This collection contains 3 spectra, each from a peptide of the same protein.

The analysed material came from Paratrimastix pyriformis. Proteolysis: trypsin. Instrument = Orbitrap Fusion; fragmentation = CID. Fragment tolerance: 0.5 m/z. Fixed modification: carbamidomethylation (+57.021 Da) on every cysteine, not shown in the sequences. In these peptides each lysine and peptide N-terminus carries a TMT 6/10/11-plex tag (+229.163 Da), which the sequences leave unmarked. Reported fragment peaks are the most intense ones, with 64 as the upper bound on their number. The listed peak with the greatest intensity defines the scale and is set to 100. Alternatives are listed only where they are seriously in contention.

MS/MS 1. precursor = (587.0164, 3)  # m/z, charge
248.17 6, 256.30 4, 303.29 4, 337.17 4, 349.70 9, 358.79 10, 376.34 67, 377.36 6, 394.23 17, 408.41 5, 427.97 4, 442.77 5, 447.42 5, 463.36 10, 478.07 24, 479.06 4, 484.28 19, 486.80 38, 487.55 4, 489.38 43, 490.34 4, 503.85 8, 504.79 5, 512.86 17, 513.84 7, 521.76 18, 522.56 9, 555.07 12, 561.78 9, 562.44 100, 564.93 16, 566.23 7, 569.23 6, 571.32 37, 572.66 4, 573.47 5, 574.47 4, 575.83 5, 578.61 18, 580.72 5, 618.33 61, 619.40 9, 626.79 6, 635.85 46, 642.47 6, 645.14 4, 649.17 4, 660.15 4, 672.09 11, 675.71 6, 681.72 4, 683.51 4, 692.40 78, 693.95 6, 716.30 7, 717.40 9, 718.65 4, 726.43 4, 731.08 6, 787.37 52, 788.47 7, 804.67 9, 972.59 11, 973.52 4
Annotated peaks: b11-H2O++ = 562.44 | b13++ = 692.40 | y1+ = 376.34 | y3+ = 618.33 | b7+ = 787.37 | b12++ = 635.85 | y2+ = 489.38 | y7++ = 486.80 | b11++ = 571.32 | y7-H2O++ or b9++ = 478.07 | b10++ = 521.76 | b7++ = 394.23 | b10-H2O++ = 512.86 | y7+ = 972.59 | y5+ = 804.67 | y4+ = 717.40 | y3+ M+1 = 619.40 | b6+ = 716.30 | b7+ M+1 = 788.47 | y1+ M+1 = 377.36 | b8++ = 442.77 | a1+ = 303.29 | y7+ M+1 = 973.52 | y2+ M+1 = 490.34
Candidate: TAAATAAPASVEIK
Probability correct: 99%
Alternatives: none found

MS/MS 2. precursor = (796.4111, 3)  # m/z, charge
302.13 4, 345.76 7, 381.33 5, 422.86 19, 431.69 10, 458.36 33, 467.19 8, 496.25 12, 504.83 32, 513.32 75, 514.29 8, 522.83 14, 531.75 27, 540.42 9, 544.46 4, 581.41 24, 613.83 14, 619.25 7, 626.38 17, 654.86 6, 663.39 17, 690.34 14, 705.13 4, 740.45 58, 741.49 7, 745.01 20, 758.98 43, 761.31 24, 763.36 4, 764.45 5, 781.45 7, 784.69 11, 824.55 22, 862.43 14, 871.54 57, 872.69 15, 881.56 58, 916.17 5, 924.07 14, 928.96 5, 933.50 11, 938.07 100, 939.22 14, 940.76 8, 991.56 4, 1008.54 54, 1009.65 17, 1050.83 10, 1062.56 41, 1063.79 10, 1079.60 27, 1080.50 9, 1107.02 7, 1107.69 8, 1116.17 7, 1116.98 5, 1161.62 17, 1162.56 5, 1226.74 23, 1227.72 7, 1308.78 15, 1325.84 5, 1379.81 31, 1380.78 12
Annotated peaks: b15++ = 938.07 | y4+ = 513.32 | y6+ = 740.45 | b14++ = 881.56 | y7+ = 871.54 | y8+ = 1008.54 | b12++ = 758.98 | b8+ = 1062.56 | y8++ = 504.83 | b11+ = 1379.81 | y9+ = 1079.60 | b9++ = 581.41 | b5+ = 761.31 | y10+ = 1226.74 | b13++ = 824.55 | y8+ M+1 = 1009.65 | y11++ = 663.39 | y5+ = 626.38 | b9+ = 1161.62 | b10+ or y11-NH3+ = 1308.78 | y7+ M+1 = 872.69 | b4+ = 690.34 | b6+ = 862.43 | y10++ = 613.83 | b11+ M+1 = 1380.78 | b7+ = 933.50 | b17++ = 1050.83 | y9+ M+1 = 1080.50 | y9++ = 540.42 | y4+ M+1 = 514.29 | b3+ = 619.25 | y6+ M+1 = 741.49 | b4++ = 345.76 | b18++ = 1107.02 | y10+ M+1 = 1227.72 | b15-H2O++ = 928.96 | b9+ M+1 = 1162.56 | y11+ = 1325.84 | y13++ = 763.36 | y8-NH3+ = 991.56
Candidate: TCQAATAEVFAHMNIPQIR
Probability correct: 99%
Alternatives: none found

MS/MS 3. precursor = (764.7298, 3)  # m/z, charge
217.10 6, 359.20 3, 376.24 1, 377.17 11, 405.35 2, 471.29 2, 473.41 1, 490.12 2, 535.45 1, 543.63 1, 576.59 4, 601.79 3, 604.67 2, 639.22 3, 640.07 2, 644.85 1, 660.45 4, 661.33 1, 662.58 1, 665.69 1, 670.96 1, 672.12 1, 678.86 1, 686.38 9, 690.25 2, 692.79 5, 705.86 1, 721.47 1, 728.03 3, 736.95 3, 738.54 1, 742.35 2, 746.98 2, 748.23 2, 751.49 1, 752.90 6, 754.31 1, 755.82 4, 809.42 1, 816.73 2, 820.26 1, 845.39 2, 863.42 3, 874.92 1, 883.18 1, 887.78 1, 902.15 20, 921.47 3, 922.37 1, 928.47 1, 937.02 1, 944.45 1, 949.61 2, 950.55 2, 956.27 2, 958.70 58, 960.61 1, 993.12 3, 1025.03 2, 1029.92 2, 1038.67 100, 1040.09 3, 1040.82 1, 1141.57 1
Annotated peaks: b7+ or b16++ = 1038.67 | b15++ = 958.70 | b14++ = 902.15 | y3+ = 377.17 | b10++ = 686.38 | y2+ = 217.10 | b8++ = 576.59 | y6+ = 660.45 | y8+ = 921.47 | b11++ = 736.95 | b11-H2O++ = 728.03 | y3-H2O+ = 359.20 | b15-H2O++ = 949.61 | b6++ = 471.29 | y6+ M+1 = 661.33 | y8+ M+1 = 922.37
Candidate: VLFTHNPLGYTCGLLCPT
Probability correct: 99%
Alternatives: none found

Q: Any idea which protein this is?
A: dihydropyrimidine dehydrogenase (NADP(+)) (PAPYR_2780, A0ABQ8UP25).

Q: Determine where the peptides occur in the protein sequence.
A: TAAATAAPASVEIK (6-19), VLFTHNPLGYTCGLLCPT (114-131), TCQAATAEVFAHMNIPQIR (153-171).

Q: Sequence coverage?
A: 51 out of 1051 residues (5%).